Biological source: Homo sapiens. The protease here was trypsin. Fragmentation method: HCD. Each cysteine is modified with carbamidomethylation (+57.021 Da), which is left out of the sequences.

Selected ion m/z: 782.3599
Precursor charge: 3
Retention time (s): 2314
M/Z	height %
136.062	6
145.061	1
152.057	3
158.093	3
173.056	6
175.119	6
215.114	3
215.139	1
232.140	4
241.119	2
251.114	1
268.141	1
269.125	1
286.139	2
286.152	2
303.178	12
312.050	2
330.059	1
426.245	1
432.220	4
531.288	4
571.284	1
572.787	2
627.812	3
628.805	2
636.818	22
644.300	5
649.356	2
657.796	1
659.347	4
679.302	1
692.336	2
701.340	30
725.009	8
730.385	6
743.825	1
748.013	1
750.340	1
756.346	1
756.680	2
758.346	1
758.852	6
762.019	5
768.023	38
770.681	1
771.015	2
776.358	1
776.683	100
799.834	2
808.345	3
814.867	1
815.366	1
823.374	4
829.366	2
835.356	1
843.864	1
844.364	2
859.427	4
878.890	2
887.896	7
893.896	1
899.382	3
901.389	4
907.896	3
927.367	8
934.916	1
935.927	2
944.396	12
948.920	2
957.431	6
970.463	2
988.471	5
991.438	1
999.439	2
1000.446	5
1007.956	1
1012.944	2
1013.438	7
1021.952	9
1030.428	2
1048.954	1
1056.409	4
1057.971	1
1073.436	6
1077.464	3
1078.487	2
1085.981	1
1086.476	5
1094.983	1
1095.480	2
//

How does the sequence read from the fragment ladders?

The neutral mass is 2344.058 Da for the 3+ precursor at m/z 782.3599.

y ladder from the C-terminus, baseline water + proton = 19.018:
y1 175.119: +156.101 = R
y2 232.140: +57.021 = G
y3 303.178: +71.038 = A
y4 432.220: +129.042 = E
y5 531.288: +99.068 = V
y6 659.347: +128.059 = Q
y7 730.385: +71.038 = A
y8 859.427: +129.042 = E
y9 988.471: +129.044 = E
From the final y ion to the full peptide (MH+): 1356.59 = unidentified residues

b series | from N-terminus | start H+ (1.007):
b(n) 173.056: +172.049 = a gap that fits D + G (order open)
b(n) 286.139: +113.083 = L/I
b(n) 571.284: +285.145 = a gap that fits E + R, or V + W (order open)
b(n) 829.366: +258.082 = maybe E + E
b(n) 944.396: +115.030 = D
b(n) 1073.436: +129.040 = E

b 1073.436 plus y 988.471 differs from the neutral mass plus two protons by 284.17 = a gap that fits Q + R (order open)

The steps fix [172.049]L[285.145][258.082]DE[284.17]EEAQVEAGR, where a mass stands for residues that they leave open. L stands for leucine or isoleucine, which have the same mass.

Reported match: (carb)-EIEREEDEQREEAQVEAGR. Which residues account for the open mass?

(carb)-E weighs 172.048, for the gap of 172.049.
ER weighs 285.144, for the gap of 285.145.
EE weighs 258.085, for the gap of 258.082.
QR weighs 284.160, for the gap of 284.17.
Calculated mass 2344.053 Da; observed 2344.058 Da.

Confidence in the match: 99%
What each peak is: 776.68 = prec-NH3^3, 701.34 = y12^2, 636.82 = y11^2, 303.18 = y3, 944.40 = b7, 1021.95 = b16^2, 725.01 = y18^3, 927.37 = b7-NH3, 887.90 = y15^2, 1013.44 = b16-NH3^2, 730.39 = y7, 175.12 = y1, 957.43 = b15^2, 173.06 = b1, 758.85 = y13^2, 1073.44 = b8, 644.30 = y16^3, 988.47 = y9, 432.22 = y4, 823.37 = y14^2, 859.43 = y8, 1056.41 = b8-NH3, 232.14 = y2, 659.35 = y6, 531.29 = y5, 907.90 = b14^2, 899.38 = b14-NH3^2, 808.35 = b12^2, 158.09 = y1-NH3, 215.11 = y2-NH3, 627.81 = y11-H2O^2, 1077.46 = b18-NH3^2, 692.34 = y12-H2O^2, 286.15 = y3-NH3, 948.92 = b15-NH3^2, 1078.49 = y18-NH3^2, 829.37 = b6, 878.89 = y15-H2O^2, 1012.94 = b16-H2O^2, 844.36 = b13^2+i, 286.14 = b2, 799.83 = b12-NH3^2, 970.46 = y9-H2O, 572.79 = y10^2, 776.36 = prec-H2O^3, 679.30 = b10^2, 815.37 = y14-NH3^2+i, 1048.95 = b17-NH3^2, 743.83 = b11^2, 843.86 = b13^2, 145.06 = a1, 571.28 = b4, 1085.98 = b18^2, 814.87 = y14-NH3^2, 835.36 = b13-NH3^2, 750.34 = y13-NH3^2